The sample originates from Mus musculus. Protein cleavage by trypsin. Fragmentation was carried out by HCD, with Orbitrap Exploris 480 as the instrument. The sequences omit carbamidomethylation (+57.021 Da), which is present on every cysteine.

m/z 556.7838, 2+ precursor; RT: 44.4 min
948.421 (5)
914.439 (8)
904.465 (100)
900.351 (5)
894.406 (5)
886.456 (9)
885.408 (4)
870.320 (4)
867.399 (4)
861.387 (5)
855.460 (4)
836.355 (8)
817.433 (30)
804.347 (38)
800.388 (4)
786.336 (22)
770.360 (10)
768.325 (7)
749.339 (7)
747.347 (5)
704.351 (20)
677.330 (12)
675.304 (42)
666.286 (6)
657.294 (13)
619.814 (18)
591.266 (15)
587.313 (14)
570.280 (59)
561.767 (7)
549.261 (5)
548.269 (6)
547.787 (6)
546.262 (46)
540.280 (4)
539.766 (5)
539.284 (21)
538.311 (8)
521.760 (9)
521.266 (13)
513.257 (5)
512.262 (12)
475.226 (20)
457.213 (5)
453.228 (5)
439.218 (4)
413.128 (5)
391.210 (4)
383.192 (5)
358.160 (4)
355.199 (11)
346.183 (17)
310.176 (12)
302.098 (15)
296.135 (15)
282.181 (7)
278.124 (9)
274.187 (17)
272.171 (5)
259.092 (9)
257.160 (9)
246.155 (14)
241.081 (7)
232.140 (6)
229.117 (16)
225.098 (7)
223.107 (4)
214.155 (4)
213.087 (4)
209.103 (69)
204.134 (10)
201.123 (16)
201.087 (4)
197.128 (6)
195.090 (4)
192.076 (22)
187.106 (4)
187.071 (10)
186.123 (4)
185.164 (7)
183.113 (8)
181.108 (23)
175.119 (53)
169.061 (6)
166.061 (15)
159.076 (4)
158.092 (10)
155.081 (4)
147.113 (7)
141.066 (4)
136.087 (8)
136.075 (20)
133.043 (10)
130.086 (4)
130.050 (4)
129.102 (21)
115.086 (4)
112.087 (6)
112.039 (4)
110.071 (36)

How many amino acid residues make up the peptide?
Peptide length = 9 residues.

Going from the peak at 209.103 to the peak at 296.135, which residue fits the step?
The residue matching the gap of 87.032 is serine (S), residue mass 87.032.

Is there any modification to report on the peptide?
The answer is no.

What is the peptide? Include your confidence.
AHSLLCQQR, 99%

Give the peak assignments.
[(110.071, "Imm-H"), (112.087, "Imm-R-NH3"), (133.043, "Imm-C(cam)"), (158.092, "y1-NH3+"), (175.119, "y1+"), (181.108, "a2+"), (209.103, "b2+"), (278.124, "b3-H2O+"), (296.135, "b3+"), (391.210, "b4-H2O+"), (512.262, "y8-H2O++"), (521.266, "y8++"), (548.269, "p-NH3++"), (591.266, "y4+"), (704.351, "y5+"), (817.433, "y6+"), (886.456, "y7-H2O+"), (904.465, "y7+")]

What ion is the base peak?
The ion at m/z 904.465 is y7+, corresponding to the last 7 residues (SLLCQQR), charge 1+.

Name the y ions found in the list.
y1, y4, y5, y6, y7 and y8.